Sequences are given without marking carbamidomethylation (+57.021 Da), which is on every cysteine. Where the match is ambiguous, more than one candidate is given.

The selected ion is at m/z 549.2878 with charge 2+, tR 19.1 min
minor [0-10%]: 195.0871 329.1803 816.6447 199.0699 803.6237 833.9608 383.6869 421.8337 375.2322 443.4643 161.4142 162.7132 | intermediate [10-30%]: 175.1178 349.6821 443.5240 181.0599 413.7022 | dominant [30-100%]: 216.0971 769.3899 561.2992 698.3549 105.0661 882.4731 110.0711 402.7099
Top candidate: SQIAHGETVR
Match confidence: 99%
Molecular formula: C45H76N16O16 | Precursor mass error: -1.3 ppm | Measured neutral mass: 1096.561 Da
Labelled peaks:
- y1, 175.12
- y3, 375.23
- y5, 561.30
- y6, 698.35
- y6++, 349.68
- y7, 769.39
- y8, 882.47
- b2, 216.10
- b3, 329.18
- b2-NH3, 199.07
- HG internal, 195.09
- immonium H, 110.07

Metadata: The sample: material: cell pellet. The proteins had been digested by trypsin. Spectra were acquired on Q Exactive.